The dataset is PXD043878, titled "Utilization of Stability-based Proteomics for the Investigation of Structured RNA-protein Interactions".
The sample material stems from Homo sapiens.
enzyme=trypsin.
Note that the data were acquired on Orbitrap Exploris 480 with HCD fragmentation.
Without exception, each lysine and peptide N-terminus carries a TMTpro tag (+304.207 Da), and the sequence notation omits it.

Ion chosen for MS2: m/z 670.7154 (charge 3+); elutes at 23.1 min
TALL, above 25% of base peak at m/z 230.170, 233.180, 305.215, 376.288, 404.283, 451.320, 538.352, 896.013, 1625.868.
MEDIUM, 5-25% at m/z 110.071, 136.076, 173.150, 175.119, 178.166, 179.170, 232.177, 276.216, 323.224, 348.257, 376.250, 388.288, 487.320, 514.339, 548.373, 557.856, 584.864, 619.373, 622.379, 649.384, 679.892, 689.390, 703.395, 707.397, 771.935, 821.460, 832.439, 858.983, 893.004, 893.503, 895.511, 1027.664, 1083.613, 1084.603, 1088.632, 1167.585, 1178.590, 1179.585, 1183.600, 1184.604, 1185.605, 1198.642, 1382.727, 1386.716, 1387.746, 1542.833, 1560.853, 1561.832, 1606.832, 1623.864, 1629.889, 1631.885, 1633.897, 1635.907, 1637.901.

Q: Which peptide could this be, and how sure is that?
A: VM[Oxidation]TDESGKSK
Confidence: 99%

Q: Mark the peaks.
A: 305.215 cleaved tag | 376.288 a1 | 404.283 b1 | 451.320 y1 | 487.320 b2-CH4SO | 514.339 y4^2 | 538.352 y2 | 557.856 y5^2 | 622.379 y6^2 | 649.384 precursor-CH4SO^3 | 679.892 y7^2 | 703.395 b4-CH4SO | 832.439 b5-CH4SO

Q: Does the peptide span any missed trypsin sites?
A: 1 missed, following K8.

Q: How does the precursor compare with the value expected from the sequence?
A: Compared with the calculated m/z (670.7168), the error amounts to -2.0 ppm.